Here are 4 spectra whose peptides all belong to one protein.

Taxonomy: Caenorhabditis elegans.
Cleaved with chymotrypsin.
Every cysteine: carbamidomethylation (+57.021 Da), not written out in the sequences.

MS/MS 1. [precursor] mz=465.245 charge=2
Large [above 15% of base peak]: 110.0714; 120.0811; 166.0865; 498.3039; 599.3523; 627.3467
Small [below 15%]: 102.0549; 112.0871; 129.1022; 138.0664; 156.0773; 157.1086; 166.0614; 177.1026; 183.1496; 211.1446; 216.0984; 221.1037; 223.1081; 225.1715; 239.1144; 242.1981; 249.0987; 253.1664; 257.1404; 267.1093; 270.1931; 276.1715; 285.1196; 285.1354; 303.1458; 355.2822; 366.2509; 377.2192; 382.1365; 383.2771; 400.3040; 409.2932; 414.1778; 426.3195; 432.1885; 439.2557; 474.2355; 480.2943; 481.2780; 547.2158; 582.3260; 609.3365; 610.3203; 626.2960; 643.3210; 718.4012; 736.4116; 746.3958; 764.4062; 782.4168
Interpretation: RLIDEHF (confidence 99%)
Matched peaks:
498.3039 → b4+
627.3467 → b5+
110.0714 → imm. H
599.3523 → a5+
120.0811 → imm. F
166.0865 → y1+
267.1093 → internal EH
736.4116 → a6+
481.2780 → b4-NH3+
303.1458 → y2+
764.4062 → b6+
249.0987 → internal EH-H2O
610.3203 → b5-NH3+
383.2771 → b3+
355.2822 → a3+
285.1354 → y2-H2O+
414.1778 → y3-H2O+
432.1885 → y3+
253.1664 → b2-NH3+
270.1931 → b2+
239.1144 → internal EH-CO
366.2509 → b3-NH3+
102.0549 → imm. E
242.1981 → a2+
382.1365 → internal DEH
746.3958 → b6-H2O+
609.3365 → b5-H2O+
112.0871 → imm. R-NH3
480.2943 → b4-H2O+
547.2158 → y4+

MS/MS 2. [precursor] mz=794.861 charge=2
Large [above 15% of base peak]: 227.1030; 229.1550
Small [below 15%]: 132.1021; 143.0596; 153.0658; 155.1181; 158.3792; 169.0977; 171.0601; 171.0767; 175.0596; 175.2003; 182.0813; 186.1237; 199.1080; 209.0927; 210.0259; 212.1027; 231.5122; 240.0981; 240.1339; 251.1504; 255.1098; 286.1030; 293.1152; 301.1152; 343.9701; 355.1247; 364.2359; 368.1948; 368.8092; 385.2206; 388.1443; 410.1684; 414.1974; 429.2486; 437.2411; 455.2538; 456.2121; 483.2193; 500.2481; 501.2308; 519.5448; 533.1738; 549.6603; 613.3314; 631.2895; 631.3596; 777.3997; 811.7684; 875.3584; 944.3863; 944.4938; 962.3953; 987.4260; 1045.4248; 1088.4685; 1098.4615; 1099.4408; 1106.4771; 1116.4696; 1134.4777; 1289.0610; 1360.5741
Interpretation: KQQDMEDSTAPEPL (confidence 99%)
Matched peaks:
229.1550 → y2+
227.1030 → internal PE
1134.4777 → b10+
199.1080 → internal PE-CO
875.3584 → b7+
1045.4248 → b9-H2O+
500.2481 → b4+
1116.4696 → b10-H2O+
631.2895 → b5+
483.2193 → b4-NH3+
455.2538 → y4+
1106.4771 → a10+
240.1339 → b2-NH3+
1360.5741 → b12+
944.3863 → b8-H2O+
437.2411 → y4-H2O+
132.1021 → y1+
169.0977 → internal AP
368.1948 → b3-NH3+
209.0927 → internal PE-H2O
962.3953 → b8+
385.2206 → b3+

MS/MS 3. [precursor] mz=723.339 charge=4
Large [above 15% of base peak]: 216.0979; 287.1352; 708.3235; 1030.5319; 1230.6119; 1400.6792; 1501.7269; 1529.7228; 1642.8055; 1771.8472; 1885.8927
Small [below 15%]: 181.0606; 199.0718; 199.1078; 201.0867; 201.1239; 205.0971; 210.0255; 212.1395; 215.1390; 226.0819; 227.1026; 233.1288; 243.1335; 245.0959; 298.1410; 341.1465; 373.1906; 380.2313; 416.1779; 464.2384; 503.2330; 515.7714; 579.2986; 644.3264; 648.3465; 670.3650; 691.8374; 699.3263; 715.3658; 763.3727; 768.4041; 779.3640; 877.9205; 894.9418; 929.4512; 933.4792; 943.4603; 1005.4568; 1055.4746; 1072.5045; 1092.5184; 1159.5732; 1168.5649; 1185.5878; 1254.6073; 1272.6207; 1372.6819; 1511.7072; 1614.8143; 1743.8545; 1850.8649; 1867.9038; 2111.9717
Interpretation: ERLRDGTDEISQELENPEAPM(ox)KTES (confidence 99%)
Matched peaks:
1529.7228 → b13+
1885.8927 → b16+
1771.8472 → b15+
216.0979 → internal SQ
708.3235 → y6+
1400.6792 → b12+
1642.8055 → b14+
1501.7269 → a13+
1072.5045 → b9+
227.1026 → internal PE
1272.6207 → b11+
943.4603 → b8+
1185.5878 → b10+
373.1906 → internal PM(ox)K
779.3640 → y7+
2111.9717 → b18+
1005.4568 → y9+
245.0959 → internal PM(ox)
1743.8545 → a15+
503.2330 → y9++
243.1335 → b6+++
691.8374 → b12-H2O++
644.3264 → y6-CH4SO+
670.3650 → b5+
1614.8143 → a14+
1372.6819 → a12+
1254.6073 → b11-H2O+
199.1078 → internal PE-CO
201.0867 → internal EA
1511.7072 → b13-H2O+
1168.5649 → b10-NH3+
715.3658 → y7-CH4SO+
298.1410 → internal PEA
464.2384 → y4+
1055.4746 → b9-NH3+
877.9205 → b15-NH3++
201.1239 → internal IS
341.1465 → internal ENP

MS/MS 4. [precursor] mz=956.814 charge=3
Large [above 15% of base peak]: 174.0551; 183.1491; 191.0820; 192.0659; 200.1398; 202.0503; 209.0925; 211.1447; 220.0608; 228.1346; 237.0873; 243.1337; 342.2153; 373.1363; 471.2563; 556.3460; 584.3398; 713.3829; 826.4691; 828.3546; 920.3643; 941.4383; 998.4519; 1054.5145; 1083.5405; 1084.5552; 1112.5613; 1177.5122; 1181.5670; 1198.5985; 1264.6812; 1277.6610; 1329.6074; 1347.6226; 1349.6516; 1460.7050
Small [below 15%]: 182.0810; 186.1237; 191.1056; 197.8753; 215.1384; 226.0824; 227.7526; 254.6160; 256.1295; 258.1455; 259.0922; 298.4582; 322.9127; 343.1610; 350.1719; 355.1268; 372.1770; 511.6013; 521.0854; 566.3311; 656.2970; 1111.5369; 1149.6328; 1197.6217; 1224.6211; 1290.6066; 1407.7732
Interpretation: KNVEIELEENPIIGIRTPEGDDGLW(diox) (confidence 90%)
Matched peaks:
1347.6226 → y12+
237.0873 → y1+
1460.7050 → y13+
1198.5985 → b10+
1084.5552 → b9+
1177.5122 → y10+
826.4691 → b7+
713.3829 → b6+
183.1491 → internal PI-CO
584.3398 → b5+
471.2563 → b4+
920.3643 → y8+
1181.5670 → b10-NH3+
1329.6074 → y12-H2O+
243.1337 → internal EI
211.1447 → internal PI
373.1363 → internal EEN
556.3460 → a5+
342.2153 → b3+
350.1719 → y2+
1290.6066 → y11+
343.1610 → internal NVE
566.3311 → b5-H2O+
355.1268 → internal EEN-H2O
372.1770 → internal EIE
259.0922 → internal EE
215.1384 → internal EI-CO

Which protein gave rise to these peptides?
Large ribosomal subunit protein bL28m (mrpl-28, O76606).

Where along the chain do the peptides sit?
KNVEIELEENPIIGIRTPEGDDGLW (79-103), RLIDEHF (161-167), KQQDMEDSTAPEPL (240-253), ERLRDGTDEISQELENPEAPMKTES (263-287).

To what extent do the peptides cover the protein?
Sequence coverage is 23% (71 of 310 residues).